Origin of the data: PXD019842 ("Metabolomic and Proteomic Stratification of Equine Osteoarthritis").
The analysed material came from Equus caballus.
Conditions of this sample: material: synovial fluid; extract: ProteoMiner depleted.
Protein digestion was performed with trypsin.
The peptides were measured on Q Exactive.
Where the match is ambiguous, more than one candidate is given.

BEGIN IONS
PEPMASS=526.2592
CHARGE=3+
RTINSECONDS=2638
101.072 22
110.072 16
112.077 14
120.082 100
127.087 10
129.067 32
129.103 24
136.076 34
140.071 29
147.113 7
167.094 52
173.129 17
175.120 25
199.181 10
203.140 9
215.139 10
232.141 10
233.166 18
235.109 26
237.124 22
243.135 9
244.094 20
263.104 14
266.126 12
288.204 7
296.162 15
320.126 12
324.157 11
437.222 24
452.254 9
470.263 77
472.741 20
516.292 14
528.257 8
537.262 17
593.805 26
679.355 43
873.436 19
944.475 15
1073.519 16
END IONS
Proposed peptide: AGDFLEAH[+57.0215]YNNLR 90%
Mods: carbamidomethylation on H8
Matched intensity: 62%
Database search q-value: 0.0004
Order not fixed by the main ion series: A1-G2
Peak annotations: a2 = 101.07; imm(H) = 110.07; imm(F) = 120.08; b2 = 129.07; imm(Y) = 136.08; y1 = 175.12; internal LE-CO = 215.14; internal DF-CO = 235.11; internal LE = 243.14; b3 = 244.09; internal DF = 263.10; internal AH[+57.0215] = 266.13; y2 = 288.20; internal GDF = 320.13; y6++ = 437.22; y7++ = 472.74; y4 = 516.29; y8-H2O++ = 528.26; y8++ = 537.26; y9++ = 593.81; y5 = 679.36; y6 = 873.44; y7 = 944.48; y8 = 1073.52